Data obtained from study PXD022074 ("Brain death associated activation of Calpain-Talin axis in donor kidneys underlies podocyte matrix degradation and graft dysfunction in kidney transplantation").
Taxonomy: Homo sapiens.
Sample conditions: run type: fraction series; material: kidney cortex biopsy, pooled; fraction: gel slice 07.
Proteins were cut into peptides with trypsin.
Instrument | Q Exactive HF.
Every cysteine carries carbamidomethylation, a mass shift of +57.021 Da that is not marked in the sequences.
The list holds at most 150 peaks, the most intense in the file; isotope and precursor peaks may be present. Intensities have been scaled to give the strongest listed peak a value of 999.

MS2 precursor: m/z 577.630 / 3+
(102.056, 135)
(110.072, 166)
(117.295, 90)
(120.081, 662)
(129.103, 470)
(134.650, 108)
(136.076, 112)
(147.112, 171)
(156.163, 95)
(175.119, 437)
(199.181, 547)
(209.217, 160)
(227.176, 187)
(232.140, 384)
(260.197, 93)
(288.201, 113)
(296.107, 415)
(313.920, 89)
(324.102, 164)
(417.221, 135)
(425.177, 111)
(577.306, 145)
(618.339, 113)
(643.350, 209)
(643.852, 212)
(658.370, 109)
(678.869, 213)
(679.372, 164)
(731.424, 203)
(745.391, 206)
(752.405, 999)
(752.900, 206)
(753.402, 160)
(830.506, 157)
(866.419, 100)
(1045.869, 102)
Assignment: unknown